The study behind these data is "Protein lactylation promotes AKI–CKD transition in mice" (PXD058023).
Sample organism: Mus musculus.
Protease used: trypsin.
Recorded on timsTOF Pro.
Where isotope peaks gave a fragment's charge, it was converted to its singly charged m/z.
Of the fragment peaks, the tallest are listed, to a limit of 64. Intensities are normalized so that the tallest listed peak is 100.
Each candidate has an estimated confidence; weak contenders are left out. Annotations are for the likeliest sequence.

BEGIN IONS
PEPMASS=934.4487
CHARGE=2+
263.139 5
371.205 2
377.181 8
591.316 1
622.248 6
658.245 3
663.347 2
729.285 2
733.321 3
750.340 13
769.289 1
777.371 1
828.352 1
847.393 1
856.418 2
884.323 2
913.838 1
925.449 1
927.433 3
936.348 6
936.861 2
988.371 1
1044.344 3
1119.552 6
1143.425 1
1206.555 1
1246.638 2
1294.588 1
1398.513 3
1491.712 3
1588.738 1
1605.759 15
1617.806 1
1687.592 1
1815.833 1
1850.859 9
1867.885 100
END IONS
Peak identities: [(263.139, "y2+"), (377.181, "y3+"), (591.316, "y4+"), (777.371, "y6+"), (1246.638, "y10+"), (1617.806, "y13+"), (622.248, "b5+"), (750.340, "b6+"), (847.393, "b7+"), (1206.555, "b10+"), (1491.712, "b12+"), (1605.759, "b13+"), (733.321, "b6-NH3+"), (927.433, "b8-NH3+"), (1588.738, "b13-NH3+"), (925.449, "precursor-H2O++"), (1867.885, "precursor+"), (371.205, "int NQK")]
Match: SYENQKPPFDAK[+86.0368]NPF
How sure: good
Calculated monoisotopic mass: 1866.8788 Da
Mass error: +2.2 ppm
Share of listed intensity explained: 78%
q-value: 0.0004
Protein: NADPH--cytochrome P450 reductase (Por, P37040)
Protein's organism: Mus musculus
Precursor neutral mass: 1866.883 Da
Termini: one end was not made by the enzyme